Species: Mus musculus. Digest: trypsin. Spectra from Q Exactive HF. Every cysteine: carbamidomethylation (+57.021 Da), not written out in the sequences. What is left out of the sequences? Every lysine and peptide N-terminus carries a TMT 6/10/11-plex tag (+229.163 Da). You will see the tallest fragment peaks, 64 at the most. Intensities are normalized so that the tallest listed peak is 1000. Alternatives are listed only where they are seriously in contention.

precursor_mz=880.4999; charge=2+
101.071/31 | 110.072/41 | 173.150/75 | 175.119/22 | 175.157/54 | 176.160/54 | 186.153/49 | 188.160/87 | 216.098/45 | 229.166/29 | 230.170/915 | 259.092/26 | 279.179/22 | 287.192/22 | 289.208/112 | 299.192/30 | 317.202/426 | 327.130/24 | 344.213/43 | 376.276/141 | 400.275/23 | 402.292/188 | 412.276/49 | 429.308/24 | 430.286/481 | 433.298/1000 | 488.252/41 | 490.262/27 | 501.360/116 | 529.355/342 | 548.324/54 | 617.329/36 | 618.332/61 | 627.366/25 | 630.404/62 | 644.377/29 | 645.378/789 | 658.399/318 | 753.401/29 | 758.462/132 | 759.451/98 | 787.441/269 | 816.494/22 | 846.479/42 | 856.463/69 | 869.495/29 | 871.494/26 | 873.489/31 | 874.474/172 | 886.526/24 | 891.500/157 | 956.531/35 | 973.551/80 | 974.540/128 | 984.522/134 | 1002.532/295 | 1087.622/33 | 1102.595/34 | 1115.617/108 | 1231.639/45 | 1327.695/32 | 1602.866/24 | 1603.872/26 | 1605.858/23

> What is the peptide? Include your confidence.
SLVEESQLPDGK [99%]

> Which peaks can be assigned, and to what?
101.071 -> immonium Q; 216.098 -> int SQ; 230.170 -> whole tag; 259.092 -> int EE; 289.208 -> a1; 317.202 -> b1; 376.276 -> y1; 402.292 -> a2; 412.276 -> b2-H2O; 430.286 -> b2; 433.298 -> y2; 501.360 -> a3; 529.355 -> b3; 548.324 -> y3; 627.366 -> y4-H2O; 630.404 -> a4; 645.378 -> y4; 658.399 -> b4; 758.462 -> y5; 759.451 -> a5; 787.441 -> b5; 846.479 -> a6; 856.463 -> b6-H2O; 869.495 -> y6-NH3; 871.494 -> precursor-H2O 2+; 874.474 -> b6; 886.526 -> y6; 956.531 -> y7-NH3; 973.551 -> y7; 974.540 -> a7; 984.522 -> b7-H2O; 1002.532 -> b7; 1087.622 -> a8; 1102.595 -> y8; 1115.617 -> b8; 1231.639 -> y9; 1327.695 -> b10

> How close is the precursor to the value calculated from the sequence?
By calculation the m/z is 880.4957, which means an error of +4.7 ppm.